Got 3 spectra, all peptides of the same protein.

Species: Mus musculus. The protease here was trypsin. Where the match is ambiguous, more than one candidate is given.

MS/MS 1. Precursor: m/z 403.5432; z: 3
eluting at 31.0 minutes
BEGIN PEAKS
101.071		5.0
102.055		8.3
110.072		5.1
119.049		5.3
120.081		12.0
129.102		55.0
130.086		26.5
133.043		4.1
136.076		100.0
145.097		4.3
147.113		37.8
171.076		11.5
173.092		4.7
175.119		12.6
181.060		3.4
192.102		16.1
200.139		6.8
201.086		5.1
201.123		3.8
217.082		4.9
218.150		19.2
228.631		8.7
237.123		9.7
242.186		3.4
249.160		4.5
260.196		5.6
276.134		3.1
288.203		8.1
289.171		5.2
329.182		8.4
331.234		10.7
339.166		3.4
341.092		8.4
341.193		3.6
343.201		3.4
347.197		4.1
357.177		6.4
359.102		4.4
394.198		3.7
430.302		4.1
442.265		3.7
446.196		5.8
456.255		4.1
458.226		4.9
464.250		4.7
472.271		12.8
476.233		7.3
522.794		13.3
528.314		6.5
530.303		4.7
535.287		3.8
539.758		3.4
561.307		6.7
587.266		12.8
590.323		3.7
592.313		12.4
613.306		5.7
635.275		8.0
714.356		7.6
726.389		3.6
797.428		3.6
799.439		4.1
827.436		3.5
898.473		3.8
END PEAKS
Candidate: LKAEYQEEAK (0.99)
Interpreted peaks:
- 101.07: immonium Q
- 102.06: immonium E
- 129.10: y1-H2O+
- 130.09: y1-NH3+
- 136.08: immonium Y
- 147.11: y1+
- 200.14: y2-H2O+
- 201.12: y2-NH3+
- 218.15: y2+
- 242.19: b2+
- 329.18: y3-H2O+
- 442.27: b4+
- 458.23: y4-H2O+
- 476.23: y4+
- 539.76: y9-NH3++
- 587.27: y5-NH3+

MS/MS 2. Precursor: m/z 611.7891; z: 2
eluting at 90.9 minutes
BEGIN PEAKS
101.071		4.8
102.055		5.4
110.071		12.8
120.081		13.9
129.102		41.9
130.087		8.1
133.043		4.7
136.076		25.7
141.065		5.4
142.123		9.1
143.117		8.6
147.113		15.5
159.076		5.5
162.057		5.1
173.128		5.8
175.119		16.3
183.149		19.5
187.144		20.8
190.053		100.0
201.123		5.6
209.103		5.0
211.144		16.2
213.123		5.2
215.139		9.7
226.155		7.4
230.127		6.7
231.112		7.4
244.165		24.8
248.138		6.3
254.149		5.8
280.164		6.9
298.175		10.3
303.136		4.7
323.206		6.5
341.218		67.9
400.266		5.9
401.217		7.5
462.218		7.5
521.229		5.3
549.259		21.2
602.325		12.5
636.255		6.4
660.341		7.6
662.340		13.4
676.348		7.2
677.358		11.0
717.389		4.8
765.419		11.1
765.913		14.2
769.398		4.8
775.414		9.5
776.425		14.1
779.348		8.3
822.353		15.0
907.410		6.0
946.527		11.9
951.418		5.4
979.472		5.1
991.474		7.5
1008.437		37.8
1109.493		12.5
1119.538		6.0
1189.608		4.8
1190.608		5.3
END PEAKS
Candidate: LTGEC[Carbamidomethyl]LGWMR (0.99)
Interpreted peaks:
- 102.06: immonium E
- 133.04: immonium C(cam)
- 175.12: y1+
- 187.14: a2+
- 215.14: b2+
- 244.17: a3+
- 254.15: b3-H2O+
- 549.26: y4+
- 662.34: y5+
- 951.42: y7+
- 1008.44: y8+
- 1109.49: y9+

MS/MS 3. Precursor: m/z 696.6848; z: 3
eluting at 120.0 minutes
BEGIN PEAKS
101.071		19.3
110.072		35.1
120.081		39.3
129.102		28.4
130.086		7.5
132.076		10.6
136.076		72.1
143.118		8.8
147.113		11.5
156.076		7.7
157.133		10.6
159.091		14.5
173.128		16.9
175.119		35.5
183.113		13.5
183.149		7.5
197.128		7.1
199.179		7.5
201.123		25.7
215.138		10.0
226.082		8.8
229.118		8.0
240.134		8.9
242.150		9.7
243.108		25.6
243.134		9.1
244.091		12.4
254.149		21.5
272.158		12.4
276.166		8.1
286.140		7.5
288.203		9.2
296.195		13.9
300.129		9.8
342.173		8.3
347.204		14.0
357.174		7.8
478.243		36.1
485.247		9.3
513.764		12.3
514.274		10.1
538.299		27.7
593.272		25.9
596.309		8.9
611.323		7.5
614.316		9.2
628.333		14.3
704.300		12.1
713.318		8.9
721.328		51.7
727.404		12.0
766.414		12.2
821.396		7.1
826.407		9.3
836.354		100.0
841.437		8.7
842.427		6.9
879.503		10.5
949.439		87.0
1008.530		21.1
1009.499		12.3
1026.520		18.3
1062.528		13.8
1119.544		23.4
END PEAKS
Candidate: LSLQDAVNQGLIDQDMATR (0.99)
Interpreted peaks:
- 101.07: immonium Q
- 173.13: a2+
- 175.12: y1+
- 183.11: b2-H2O+
- 201.12: b2+
- 229.12: internal-ID
- 242.15: internal-LQ
- 243.11: internal-NQ
- 244.09: internal-QD
- 276.17: y2+
- 286.14: internal-DAV
- 296.20: b3-H2O+
- 300.13: internal-NQG
- 347.20: y3+
- 357.17: internal-LQD
- 478.24: y4+
- 593.27: y5+
- 628.33: b6+
- 704.30: y6-NH3+
- 721.33: y6+
- 727.40: b7+
- 836.35: y7+
- 841.44: b8+
- 949.44: y8+
- 1009.50: b10-NH3+
- 1026.52: b10+
- 1062.53: y9+
- 1119.54: y10+

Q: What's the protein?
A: Desmoplakin (Dsp, E9Q557).